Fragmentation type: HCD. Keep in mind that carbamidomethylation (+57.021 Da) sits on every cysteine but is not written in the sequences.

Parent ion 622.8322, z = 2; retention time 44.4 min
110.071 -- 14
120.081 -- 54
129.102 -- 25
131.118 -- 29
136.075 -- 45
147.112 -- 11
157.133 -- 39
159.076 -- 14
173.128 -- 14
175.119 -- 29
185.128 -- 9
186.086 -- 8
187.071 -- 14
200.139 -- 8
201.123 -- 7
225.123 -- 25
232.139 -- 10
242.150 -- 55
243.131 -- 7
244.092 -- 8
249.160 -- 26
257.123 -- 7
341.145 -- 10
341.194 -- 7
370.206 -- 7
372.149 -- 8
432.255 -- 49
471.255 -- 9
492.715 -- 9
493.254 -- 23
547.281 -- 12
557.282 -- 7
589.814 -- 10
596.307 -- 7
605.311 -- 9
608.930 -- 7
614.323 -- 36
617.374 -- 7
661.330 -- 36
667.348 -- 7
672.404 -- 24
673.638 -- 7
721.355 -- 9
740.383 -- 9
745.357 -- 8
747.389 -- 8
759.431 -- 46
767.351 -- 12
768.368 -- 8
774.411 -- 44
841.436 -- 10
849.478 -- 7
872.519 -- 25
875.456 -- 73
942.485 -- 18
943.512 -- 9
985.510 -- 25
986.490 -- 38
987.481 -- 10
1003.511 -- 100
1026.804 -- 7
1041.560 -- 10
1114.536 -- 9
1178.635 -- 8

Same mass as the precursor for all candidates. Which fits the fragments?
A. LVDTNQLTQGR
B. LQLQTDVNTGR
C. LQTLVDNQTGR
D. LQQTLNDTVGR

D = LQQTLNDTVGR. Match counts for b and y ions: 2 for A, 5 for B, 4 for C and 11 for D.

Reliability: 99%
Peak identities: 173.128 = int TV-CO, 175.119 = y1, 201.123 = int TV, 225.123 = b2-NH3, 232.139 = y2, 242.150 = b2, 257.123 = int QQ, 370.206 = b3, 432.255 = y4, 471.255 = b4, 493.254 = y9-H2O²⁺, 547.281 = y5, 557.282 = y10-H2O²⁺, 614.323 = parent-NH3²⁺, 661.330 = y6, 774.411 = y7, 875.456 = y8, 985.510 = y9-H2O, 986.490 = y9-NH3, 1003.511 = y9, 1114.536 = y10-NH3